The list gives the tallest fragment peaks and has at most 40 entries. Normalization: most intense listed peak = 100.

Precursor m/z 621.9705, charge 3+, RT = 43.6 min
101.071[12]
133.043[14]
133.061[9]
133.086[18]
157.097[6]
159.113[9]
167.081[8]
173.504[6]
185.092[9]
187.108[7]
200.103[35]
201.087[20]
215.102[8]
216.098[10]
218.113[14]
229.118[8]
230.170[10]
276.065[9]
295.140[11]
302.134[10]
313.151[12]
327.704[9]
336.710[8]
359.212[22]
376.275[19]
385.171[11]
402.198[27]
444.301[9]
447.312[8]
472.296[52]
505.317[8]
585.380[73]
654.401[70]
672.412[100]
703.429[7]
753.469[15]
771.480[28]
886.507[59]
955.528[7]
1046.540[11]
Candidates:
1. (tmt)-EILSVDC(cam)STNNPSQA [0.99]
Cleavages seen: 9 of 14; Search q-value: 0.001; From protein: Clusterin (CLU, P10909); Protein positions: 307-321; Organism: Homo sapiens; Measured neutral mass: 1862.890 Da; Specificity: one end was not made by the enzyme; Order not shown by the fragments: S8-N11, P12-S13, Q14-A15
Identified fragments: 218.113 y2; 402.198 y4; 359.212 b1; 472.296 b2; 585.380 b3; 672.412 b4; 771.480 b5; 886.507 b6; 1046.540 b7; 200.103 y2-H2O; 201.087 y2-NH3; 385.171 y4-NH3; 654.401 b4-H2O; 753.469 b5-H2O; 444.301 a2; 157.097 int PS-CO; 159.113 int SV-CO; 167.081 int PS-H2O; 185.092 int PS; 187.108 int SV; 215.102 int VD; 216.098 int TN; 276.065 int DC(cam); 295.140 int PSQ-H2O; 302.134 int SVD; 313.151 int PSQ; 101.071 imm(Q); 133.043 imm(C(cam)); 230.170 whole tag

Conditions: In terms of species, the sample is from Homo sapiens. Phosphoproteomic comparison of non-functioning pituitary neuroendocrine tumours grouped as non-invasive/non-recurrent, invasive and recurrent, aiming to find phosphorylation markers of recurrence after surgery. Tumour lysates were pooled per subgroup, TMT 4-plex labelled, combined, fractionated into 12 fractions and each fraction run in duplicate. Recorded for this sample: material: pituitary tumour tissue; clinical group: non-functioning pituitary tumour; extract: TiO2 phosphopeptide enrichment; tmt channels: non-invasive/non-recurrent (126), invasive (127, 129), recurrent (130); fraction: bRPLC fraction 2. Digest: trypsin. Instrument: LTQ Orbitrap, HCD.